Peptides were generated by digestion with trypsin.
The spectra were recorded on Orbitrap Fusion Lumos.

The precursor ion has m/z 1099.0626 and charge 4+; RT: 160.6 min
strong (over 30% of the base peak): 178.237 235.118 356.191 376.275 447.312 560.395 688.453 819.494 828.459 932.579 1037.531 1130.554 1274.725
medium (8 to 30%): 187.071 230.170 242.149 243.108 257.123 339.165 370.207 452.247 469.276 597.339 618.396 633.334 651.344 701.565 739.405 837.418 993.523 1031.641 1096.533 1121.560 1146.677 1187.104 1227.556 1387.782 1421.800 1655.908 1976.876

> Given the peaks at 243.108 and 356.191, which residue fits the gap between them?
The match is leucine or isoleucine (L/I): gap 113.083, residue mass 113.084.

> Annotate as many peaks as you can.
376.275 y1 +K(tmt), 447.312 y2 +A, 560.395 y3 +L, 688.453 y4 +Q, 819.494 y5 +M, 932.579 y6 +L, 1031.641 y7 +V, 1146.677 y8 +D, 1274.725 y9 +Q, 1421.800 y10 +F, 1655.908 y12 +PH, 828.459 y12²⁺, 1037.531 y16²⁺, 1130.554 y18²⁺ +GE, 1187.104 y19²⁺ +I, 243.108 b2 +QN, 356.191 b3 +L, 469.276 b4 +L, 597.339 b5 +Q, 739.405 b7 +AA, 1121.560 y18-H2O²⁺, 339.165 b3-NH3, 452.247 b4-NH3, 651.344 b6-NH3, 187.071 internal GE, 235.118 internal PH, 242.149 internal LQ, 257.123 internal QQ, 370.207 internal LQQ, 230.170 whole tag

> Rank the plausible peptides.
1. QNLLQAAGNVGQASGELLQQIGESDTDPHFQDVLMQLAK(tmt), very high

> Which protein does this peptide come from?
Talin 1 (TLN1, A0ABI7X3T2), residues 635 to 673.

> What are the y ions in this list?
y1, y2, y3, y4, y5, y6, y7, y8, y9, y10, y12, y16, y18 and y19.

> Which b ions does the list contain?
b2, b3, b4, b5 and b7.